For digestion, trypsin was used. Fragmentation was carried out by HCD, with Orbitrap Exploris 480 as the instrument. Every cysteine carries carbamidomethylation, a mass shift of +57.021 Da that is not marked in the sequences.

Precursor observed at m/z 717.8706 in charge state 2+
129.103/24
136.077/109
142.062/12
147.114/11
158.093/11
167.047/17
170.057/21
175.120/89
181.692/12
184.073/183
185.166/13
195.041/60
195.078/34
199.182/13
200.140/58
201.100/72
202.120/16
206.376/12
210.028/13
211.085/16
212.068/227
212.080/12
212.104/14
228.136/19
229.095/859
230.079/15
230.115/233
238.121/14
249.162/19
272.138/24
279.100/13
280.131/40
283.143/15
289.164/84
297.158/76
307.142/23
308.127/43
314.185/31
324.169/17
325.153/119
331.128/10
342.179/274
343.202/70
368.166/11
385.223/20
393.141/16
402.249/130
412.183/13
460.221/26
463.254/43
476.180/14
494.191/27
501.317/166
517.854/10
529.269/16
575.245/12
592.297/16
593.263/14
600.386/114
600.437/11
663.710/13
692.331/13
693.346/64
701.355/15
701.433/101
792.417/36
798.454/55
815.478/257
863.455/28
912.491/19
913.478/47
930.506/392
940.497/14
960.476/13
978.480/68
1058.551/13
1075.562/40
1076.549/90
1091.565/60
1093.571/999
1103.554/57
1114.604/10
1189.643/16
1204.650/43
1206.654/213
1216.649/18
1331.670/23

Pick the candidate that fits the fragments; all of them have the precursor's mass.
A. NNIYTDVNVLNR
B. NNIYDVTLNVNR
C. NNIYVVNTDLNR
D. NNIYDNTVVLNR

Option D. b and y ions matched: 9 for A, 8 for B, 8 for C and 12 for D.

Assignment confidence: 99%
Peaks accounted for: immonium Y at 136.08, y1-NH3 at 158.09, y1 at 175.12, internal NI-CO at 200.14, a2 at 201.10, b2-H2O at 211.09, b2-NH3 at 212.07, internal NI at 228.14, b2 at 229.10, internal DN at 230.08, y2-NH3 at 272.14, internal YD at 279.10, y2 at 289.16, a3 at 314.19, b3-H2O at 324.17, b3-NH3 at 325.15, internal DNT at 331.13, b3 at 342.18, y3-NH3 at 385.22, internal YDN at 393.14, y3 at 402.25, internal YDNT at 494.19, y4 at 501.32, y5 at 600.39, y6 at 701.43, y7-NH3 at 798.45, y7 at 815.48, y8-H2O at 912.49, y8-NH3 at 913.48, y8 at 930.51, y9-H2O at 1075.56, y9-NH3 at 1076.55, y9 at 1093.57, y10 at 1206.65